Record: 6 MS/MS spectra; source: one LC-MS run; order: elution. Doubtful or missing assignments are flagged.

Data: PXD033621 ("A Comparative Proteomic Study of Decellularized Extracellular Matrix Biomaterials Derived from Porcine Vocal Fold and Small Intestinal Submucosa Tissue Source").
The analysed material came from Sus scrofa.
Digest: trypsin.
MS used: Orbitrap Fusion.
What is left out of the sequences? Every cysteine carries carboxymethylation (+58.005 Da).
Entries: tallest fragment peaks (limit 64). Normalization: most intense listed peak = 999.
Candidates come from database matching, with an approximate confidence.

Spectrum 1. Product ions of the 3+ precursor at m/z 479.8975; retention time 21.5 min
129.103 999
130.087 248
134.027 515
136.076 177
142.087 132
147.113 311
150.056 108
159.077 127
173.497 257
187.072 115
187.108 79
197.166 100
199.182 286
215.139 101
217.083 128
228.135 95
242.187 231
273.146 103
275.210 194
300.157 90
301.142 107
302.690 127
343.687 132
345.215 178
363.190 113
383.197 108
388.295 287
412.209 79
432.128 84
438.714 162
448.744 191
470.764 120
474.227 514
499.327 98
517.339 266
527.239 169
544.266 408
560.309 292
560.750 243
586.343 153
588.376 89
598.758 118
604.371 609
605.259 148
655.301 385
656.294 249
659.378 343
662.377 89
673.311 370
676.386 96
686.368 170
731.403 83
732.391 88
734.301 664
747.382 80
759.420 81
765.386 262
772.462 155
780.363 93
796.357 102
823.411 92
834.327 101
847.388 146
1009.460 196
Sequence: unknown

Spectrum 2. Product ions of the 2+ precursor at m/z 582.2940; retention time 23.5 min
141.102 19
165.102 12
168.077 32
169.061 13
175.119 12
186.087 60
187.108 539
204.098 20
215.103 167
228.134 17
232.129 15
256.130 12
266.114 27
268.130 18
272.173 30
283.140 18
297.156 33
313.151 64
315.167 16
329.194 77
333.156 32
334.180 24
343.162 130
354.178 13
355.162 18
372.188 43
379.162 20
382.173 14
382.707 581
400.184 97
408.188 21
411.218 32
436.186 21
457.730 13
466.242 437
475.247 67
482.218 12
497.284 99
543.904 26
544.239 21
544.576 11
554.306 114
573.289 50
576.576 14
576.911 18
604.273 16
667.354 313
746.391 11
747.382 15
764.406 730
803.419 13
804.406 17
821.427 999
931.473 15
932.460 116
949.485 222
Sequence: QGS(+27.99)VFKQEGR
Assignment confidence: 0.85
Ions assigned: b2-H2O = 168.077, b2-NH3 = 169.061, y1 = 175.119, b2 = 186.087, a4 = 372.188, b4-H2O = 382.173, y6++ = 382.707, b4 = 400.184, parent-H2O++ = 573.289, y6-H2O = 746.391, y6-NH3 = 747.382, y6 = 764.406

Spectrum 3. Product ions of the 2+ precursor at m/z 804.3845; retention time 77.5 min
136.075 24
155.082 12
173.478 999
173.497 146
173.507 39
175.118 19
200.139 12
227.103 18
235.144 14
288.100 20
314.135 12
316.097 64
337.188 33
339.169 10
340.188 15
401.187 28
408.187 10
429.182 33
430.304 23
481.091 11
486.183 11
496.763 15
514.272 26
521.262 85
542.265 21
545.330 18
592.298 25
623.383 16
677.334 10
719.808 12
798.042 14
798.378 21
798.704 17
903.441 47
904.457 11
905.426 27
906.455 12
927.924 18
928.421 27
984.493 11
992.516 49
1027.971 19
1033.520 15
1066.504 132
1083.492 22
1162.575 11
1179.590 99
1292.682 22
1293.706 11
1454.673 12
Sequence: GPCIIYNEDN(+0.98)GIIK
Assignment confidence: 0.98
Ions assigned: imm. Y = 136.075, b2 = 155.082, a3 = 288.100, b3 = 316.097, a4 = 401.187, b4 = 429.182, y4 = 430.304, a5 = 514.272, b5 = 542.265, y5 = 545.330, y8 = 903.441, y9 = 1066.504, y10-NH3 = 1162.575, y10 = 1179.590, y11 = 1292.682

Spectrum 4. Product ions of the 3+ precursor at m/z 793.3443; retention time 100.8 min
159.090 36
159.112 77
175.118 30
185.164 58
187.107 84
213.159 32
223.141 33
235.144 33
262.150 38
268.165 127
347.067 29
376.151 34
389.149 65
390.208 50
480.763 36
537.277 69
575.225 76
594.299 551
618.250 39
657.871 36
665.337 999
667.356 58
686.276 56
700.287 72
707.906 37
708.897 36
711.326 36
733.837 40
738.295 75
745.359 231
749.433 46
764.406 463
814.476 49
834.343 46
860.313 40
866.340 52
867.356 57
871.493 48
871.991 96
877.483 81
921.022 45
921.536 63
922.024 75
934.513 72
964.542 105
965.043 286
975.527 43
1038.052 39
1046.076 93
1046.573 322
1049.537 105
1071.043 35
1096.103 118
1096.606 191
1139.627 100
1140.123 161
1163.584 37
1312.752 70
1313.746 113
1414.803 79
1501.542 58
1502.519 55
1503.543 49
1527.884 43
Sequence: AGMEWYQTCSNN(+0.98)GLVAGFQSR
Assignment confidence: 0.98
Ions assigned: imm. W = 159.090, y1 = 175.118, int LV-CO = 185.164, int LV = 213.159, y2 = 262.150, b4 = 389.149, y3 = 390.208, y4 = 537.277, b5 = 575.225, y5 = 594.299, y6 = 665.337, b6 = 738.295, y7 = 764.406, b7 = 866.340, y8 = 877.483, y9 = 934.513, y10 = 1049.537, y11 = 1163.584, b13 = 1501.542

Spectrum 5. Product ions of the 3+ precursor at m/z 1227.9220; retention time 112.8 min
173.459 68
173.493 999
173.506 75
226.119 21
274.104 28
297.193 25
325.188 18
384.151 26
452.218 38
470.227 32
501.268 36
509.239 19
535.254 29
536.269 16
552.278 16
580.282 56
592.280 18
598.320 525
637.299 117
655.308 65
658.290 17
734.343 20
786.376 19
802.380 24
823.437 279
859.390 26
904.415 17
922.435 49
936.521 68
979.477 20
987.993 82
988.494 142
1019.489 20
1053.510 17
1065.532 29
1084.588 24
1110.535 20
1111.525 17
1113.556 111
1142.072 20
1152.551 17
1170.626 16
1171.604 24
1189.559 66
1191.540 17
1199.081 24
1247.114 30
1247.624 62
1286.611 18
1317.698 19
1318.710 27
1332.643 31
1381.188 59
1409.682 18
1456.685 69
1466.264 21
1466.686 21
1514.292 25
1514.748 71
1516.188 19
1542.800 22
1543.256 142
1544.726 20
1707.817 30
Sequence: TGDAGPVGPP(+15.99)GPP(+15.99)GPP(+15.99)GPPGPPSGGFDFSFLPQPPQEK
Assignment confidence: 0.40
Ions assigned: int PQ = 226.119, b3 = 274.104, int AGPV = 325.188, b5-H2O = 384.151, int PPQE = 452.218, y4 = 501.268, int PP(+15.99)GPP(+15.99)G = 535.254, b7-H2O = 580.282, y5 = 598.320, b8-H2O = 637.299, b8 = 655.308, y7 = 823.437, b11-H2O = 904.415, b11 = 922.435, y8 = 936.521, y18-NH3++ = 979.477, y18++ = 987.993, y18++ 13C = 988.494, b12 = 1019.489, y21++ = 1113.556, y22++ = 1142.072, y10 = 1170.626, b14 = 1189.559, y24++ = 1247.114, y24++ 13C = 1247.624, b15 = 1286.611, y11 = 1317.698, y11 13C = 1318.710, b17 = 1456.685, b20 = 1707.817

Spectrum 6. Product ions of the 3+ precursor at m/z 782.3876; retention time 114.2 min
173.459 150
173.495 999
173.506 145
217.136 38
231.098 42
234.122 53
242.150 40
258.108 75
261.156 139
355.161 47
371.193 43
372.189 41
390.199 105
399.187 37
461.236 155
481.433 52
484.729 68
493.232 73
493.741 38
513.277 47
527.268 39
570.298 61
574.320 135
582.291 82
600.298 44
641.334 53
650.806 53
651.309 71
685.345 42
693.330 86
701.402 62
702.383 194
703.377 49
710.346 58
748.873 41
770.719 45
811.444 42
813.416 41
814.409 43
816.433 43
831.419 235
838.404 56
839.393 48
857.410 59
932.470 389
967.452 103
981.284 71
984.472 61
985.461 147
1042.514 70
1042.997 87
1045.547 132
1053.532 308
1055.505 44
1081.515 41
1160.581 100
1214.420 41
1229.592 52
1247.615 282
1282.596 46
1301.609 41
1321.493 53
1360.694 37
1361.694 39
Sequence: EN(+0.98)KNLQQEISDLTEQIAEGGK
Assignment confidence: 0.85
Not ruled out: ENKN(+0.98)LQQEISDLTEQIAEGGK, probability 0.10
The site of the modification is ambiguous.
Ions assigned for the leading candidate: int TE = 231.098, int LQ = 242.150, int QE = 258.108, y3 = 261.156, b3-H2O = 355.161, int QEI = 371.193, y4-H2O = 372.189, y4 = 390.199, y5 = 461.236, b8++ = 493.232, y6 = 574.320, b5-H2O = 582.291, b5 = 600.298, b11++ = 650.806, b11++ 13C = 651.309, y7-NH3 = 685.345, y7 = 702.383, b6-H2O = 710.346, b13-H2O++ = 748.873, y8-H2O = 813.416, y8 = 831.419, b7-H2O = 838.404, b7-NH3 = 839.393, y9 = 932.470, b8-H2O = 967.452, b8 = 985.461, b18++ = 1042.997, y10 = 1045.547, b9-NH3 = 1081.515, y11 = 1160.581, y12-H2O = 1229.592, y12 = 1247.615, b11-H2O = 1282.596, y13 = 1360.694, y13 13C = 1361.694